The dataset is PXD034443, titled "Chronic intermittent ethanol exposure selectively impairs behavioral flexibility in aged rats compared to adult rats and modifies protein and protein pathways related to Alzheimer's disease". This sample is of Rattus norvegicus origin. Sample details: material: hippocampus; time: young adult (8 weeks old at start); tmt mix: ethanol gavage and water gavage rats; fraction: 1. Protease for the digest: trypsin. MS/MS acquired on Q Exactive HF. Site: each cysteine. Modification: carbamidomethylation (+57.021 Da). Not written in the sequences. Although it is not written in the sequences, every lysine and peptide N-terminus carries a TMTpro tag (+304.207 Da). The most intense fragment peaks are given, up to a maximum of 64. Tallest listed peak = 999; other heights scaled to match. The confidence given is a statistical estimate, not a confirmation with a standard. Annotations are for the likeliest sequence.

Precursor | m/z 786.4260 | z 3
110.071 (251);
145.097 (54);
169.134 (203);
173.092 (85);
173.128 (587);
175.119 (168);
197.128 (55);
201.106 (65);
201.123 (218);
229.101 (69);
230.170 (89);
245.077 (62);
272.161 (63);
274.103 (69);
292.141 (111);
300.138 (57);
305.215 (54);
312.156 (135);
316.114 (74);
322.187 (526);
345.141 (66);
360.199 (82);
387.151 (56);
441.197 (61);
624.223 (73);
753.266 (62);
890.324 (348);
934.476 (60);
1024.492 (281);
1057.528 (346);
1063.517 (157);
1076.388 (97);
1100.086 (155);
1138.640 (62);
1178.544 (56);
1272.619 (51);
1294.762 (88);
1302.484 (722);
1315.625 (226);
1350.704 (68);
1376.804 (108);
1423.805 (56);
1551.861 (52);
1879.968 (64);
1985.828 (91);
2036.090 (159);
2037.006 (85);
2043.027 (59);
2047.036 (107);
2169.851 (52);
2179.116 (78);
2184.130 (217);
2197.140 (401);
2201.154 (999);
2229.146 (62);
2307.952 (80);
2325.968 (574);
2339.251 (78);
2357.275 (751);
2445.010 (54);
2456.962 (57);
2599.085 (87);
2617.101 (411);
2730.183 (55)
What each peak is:
175.119	y1
322.187	y2
934.476	y7
1063.517	y8
1178.544	y9
1294.762	b6
1423.805	b7
1551.861	b8
2036.090	b12
2357.275	p
305.215	intact tag
Peptide: SLQNKDEQQQLDFR
Assignment confidence: fairly confident, 90%
Other candidates: none
Molecular formula: C89[13C]14H167N25[15N]4O33 | Mass error: -3.0 ppm | Cleavages seen: 6 of 13 | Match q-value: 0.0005 | Residues the ladder does not order: S1-K5, Q9-D12